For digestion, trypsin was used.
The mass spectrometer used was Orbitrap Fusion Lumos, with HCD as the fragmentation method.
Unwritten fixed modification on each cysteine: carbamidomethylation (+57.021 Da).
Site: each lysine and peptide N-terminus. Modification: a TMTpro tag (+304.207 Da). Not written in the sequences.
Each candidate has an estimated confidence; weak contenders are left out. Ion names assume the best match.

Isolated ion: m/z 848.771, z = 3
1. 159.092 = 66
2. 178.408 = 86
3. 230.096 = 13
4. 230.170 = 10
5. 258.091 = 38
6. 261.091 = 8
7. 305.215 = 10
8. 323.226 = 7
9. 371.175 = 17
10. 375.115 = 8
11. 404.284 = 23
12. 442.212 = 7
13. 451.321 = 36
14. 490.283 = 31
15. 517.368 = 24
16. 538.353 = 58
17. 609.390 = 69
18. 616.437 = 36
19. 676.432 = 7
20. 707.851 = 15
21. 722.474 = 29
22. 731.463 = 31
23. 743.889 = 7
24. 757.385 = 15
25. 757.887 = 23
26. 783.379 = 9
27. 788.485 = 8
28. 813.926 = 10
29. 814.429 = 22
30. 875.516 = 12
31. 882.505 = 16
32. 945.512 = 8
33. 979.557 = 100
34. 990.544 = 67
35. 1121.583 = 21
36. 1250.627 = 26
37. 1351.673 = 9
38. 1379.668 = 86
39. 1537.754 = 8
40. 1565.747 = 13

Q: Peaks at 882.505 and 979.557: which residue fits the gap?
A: Observed difference: 97.052. Matching residue: proline (P). Residue mass: 97.053.

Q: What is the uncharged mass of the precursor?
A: Result 2543.291 Da; calc: (m/z − 1.00728) × 3.

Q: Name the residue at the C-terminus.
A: Lysine (K).

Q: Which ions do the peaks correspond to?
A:
* 159.092 = Imm-W
* 230.096 = internal PC-CO
* 258.091 = internal PC
* 261.091 = internal ME
* 305.215 = cleaved tag
* 371.175 = internal PCI
* 375.115 = internal DGSD
* 404.284 = b1
* 442.212 = internal PCIA
* 451.321 = y1
* 490.283 = y6^2
* 517.368 = b2
* 538.353 = y2
* 609.390 = y3
* 616.437 = b3
* 722.474 = y4
* 731.463 = b4
* 788.485 = b5
* 875.516 = b6
* 882.505 = y5
* 979.557 = y6
* 990.544 = b7
* 1121.583 = b8
* 1250.627 = b9
* 1351.673 = a10
* 1379.668 = b10
* 1537.754 = a11
* 1565.747 = b11

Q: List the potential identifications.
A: VIVDGSDMEEWPCIASK
Confidence in the match: 99%

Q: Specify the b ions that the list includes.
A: b1, b2, b3, b4, b5, b6, b7, b8, b9, b10 and b11.

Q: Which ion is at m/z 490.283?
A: mz=490.283; ion=y6^2; description=the last 6 residues (PCIASK), charge 2+

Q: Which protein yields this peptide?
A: Trinucleotide repeat-containing gene 6B protein (TNRC6B, Q9UPQ9), residues 190 to 206.

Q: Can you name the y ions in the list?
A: y1, y2, y3, y4, y5 and y6.